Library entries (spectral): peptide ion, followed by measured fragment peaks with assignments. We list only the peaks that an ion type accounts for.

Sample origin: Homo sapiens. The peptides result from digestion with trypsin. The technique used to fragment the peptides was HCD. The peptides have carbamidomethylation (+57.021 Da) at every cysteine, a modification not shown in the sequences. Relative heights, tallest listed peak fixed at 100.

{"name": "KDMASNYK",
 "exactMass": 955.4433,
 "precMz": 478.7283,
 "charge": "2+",
 "mass_to_charge": [129.103, 828.356, 147.113, 713.329, 130.087, 470.216, 406.208, 136.076, 582.290, 469.721, 310.177, 226.120, 348.160, 244.132],
 "abundance": [100, 36, 35, 19, 17, 17, 14, 12, 10, 10, 8, 8, 7, 6],
 "label": ["y1-H2O", "y7", "y1", "y6", "y1-NH3", "parent-NH3²⁺", "y3-H2O", "immonium Y", "y5", "parent-H2O²⁺", "y2", "b2-H2O", "y6-H2O²⁺", "b2"]}
Estimated probability: 99%

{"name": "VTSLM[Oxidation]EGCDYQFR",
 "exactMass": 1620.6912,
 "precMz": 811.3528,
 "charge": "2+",
 "mass_to_charge": [1074.432, 945.392, 270.145, 613.311, 1221.463, 173.129, 201.124, 1157.471, 611.240, 1421.572, 322.189, 888.371, 728.334, 183.114, 175.119, 1056.418, 450.245, 277.086, 348.160, 667.774, 288.157],
 "abundance": [100, 94, 72, 46, 44, 42, 37, 32, 29, 29, 25, 24, 23, 22, 21, 18, 18, 16, 15, 14, 11],
 "label": ["y8", "y7", "b3-H2O", "y4", "y9", "a2", "b2", "y9-CH4SO", "y9²⁺", "y11", "y2", "y6", "y5", "b2-H2O", "y1", "y8-H2O", "y3", "int(M[Oxidation]E)", "int(SLM[Oxidation])", "y10²⁺", "b3"]}
Estimated probability: 99%

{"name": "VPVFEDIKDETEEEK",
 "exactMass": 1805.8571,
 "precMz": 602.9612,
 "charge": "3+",
 "mass_to_charge": [756.342, 169.134, 569.938, 197.129, 129.103, 805.876, 560.773, 879.360, 854.404, 588.267, 147.113, 1007.453, 120.081, 504.231, 276.156, 392.145, 682.809, 258.145, 130.087, 687.338, 764.336, 618.287, 635.290, 219.150, 344.198, 1120.540, 1235.569, 473.243, 247.144, 701.351, 102.056, 747.332, 387.186, 405.198, 673.799, 277.118, 491.212, 296.197, 1364.614, 249.124, 845.394, 861.350, 534.242, 495.720, 242.187, 796.874, 245.077],
 "abundance": [100, 76, 70, 60, 57, 56, 47, 47, 45, 34, 24, 21, 19, 19, 18, 18, 13, 13, 12, 10, 10, 10, 10, 9, 8, 7, 7, 7, 6, 6, 5, 5, 5, 5, 5, 5, 5, 4, 4, 4, 4, 4, 4, 4, 3, 3, 3],
 "label": ["y12²⁺", "a2", "y14³⁺", "b2", "y1-H2O", "y13²⁺", "y9²⁺", "y7", "y14²⁺", "int(PVFED)", "y1", "y8", "immonium F", "y8²⁺", "y2", "int(FED)", "y11²⁺", "y2-H2O", "y1-NH3", "b6", "y6", "y10²⁺", "y5", "int(VF-CO)", "int(PVF)", "y9", "y10", "int(PVFE)", "int(VF)", "int(PVFEDI)", "immonium E", "y12-H2O²⁺", "y3-H2O", "y3", "y11-H2O²⁺", "int(FE)", "int(VFED)", "b3", "y11", "int(FE-CO)", "y14-H2O²⁺", "y7-H2O", "y4", "y8-NH3²⁺", "int(IK)", "y13-H2O²⁺", "int(ED)"]}
Estimated probability: 99%